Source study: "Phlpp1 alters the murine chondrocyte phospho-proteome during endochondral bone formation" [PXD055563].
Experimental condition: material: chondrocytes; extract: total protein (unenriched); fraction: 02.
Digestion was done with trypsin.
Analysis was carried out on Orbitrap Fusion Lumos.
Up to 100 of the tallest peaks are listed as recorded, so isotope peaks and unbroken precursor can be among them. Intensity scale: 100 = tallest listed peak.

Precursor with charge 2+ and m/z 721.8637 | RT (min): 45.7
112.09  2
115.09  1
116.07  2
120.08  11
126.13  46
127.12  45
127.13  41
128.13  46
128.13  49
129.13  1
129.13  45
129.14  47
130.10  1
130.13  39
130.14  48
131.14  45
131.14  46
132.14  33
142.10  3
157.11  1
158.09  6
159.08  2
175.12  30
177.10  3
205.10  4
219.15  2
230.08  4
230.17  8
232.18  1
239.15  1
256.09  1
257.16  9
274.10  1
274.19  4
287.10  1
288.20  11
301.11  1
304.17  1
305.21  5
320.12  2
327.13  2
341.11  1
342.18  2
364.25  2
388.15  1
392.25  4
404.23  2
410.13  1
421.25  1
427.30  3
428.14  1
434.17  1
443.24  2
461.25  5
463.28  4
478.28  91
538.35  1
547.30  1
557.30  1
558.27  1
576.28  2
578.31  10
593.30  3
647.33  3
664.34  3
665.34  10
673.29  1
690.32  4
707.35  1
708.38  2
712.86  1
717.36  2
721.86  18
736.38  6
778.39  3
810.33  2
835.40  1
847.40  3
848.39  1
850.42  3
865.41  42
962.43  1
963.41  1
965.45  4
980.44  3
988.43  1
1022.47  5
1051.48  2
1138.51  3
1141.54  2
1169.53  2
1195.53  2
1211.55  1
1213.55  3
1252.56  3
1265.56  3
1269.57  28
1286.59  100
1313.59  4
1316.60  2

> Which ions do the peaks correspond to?
112.09 [immonium R-NH3] | 120.08 [immonium F] | 126.13 [reporter] | 127.12 [reporter] | 127.13 [reporter] | 128.13 [reporter] | 128.13 [reporter] | 129.13 [reporter] | 129.13 [reporter] | 129.14 [reporter] | 130.13 [reporter] | 130.14 [reporter] | 131.14 [reporter] | 131.14 [reporter] | 132.14 [reporter] | 157.11 [y(1)-H2O] | 158.09 [y(1)-NH3] | 159.08 [int. SA] | 175.12 [y(1)] | 177.10 [int. GF-CO] | 205.10 [int. GF] | 230.08 [int. ND] | 256.09 [int. ADS-H2O] | 257.16 [y(2)-NH3] | 274.10 [int. ADS] | 274.19 [y(2)] | 287.10 [int. NDG] | 301.11 [int. AND] | 304.17 [int. GFV] | 305.21 [tag ion] | 320.12 [int. DGF] | 364.25 [a(1)] | 388.15 [int. DSAN] | 392.25 [b(1)] | 404.23 [y(3)-NH3] | 421.25 [y(3)] | 434.17 [int. NDGF] | 461.25 [y(4)-NH3] | 463.28 [b(2)] | 478.28 [y(4)] | 576.28 [y(5)-NH3] | 578.31 [b(3)] | 593.30 [y(5)] | 647.33 [b(4)-H2O] | 665.34 [b(4)] | 690.32 [y(6)-NH3] | 707.35 [y(6)] | 708.38 [a(5)] | 712.86 [parent-H2O^2] | 721.86 [parent^2] | 736.38 [b(5)] | 778.39 [y(7)] | 847.40 [y(8)-H2O] | 848.39 [y(8)-NH3] | 850.42 [b(6)] | 865.41 [y(8)] | 962.43 [y(9)-H2O] | 963.41 [y(9)-NH3] | 965.45 [b(7)] | 980.44 [y(9)] | 1022.47 [b(8)] | 1051.48 [y(10)] | 1141.54 [a(9)] | 1169.53 [b(9)]

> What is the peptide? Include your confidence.
[TMTpro]-SADSANDGFVR
Confidence: 99%

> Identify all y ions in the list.
y1, y2, y3, y4, y5, y6, y7, y8, y9 and y10.

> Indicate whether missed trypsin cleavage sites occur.
None.

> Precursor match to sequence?
Using the theoretical m/z of 721.8634, one obtains an error of +0.4 ppm.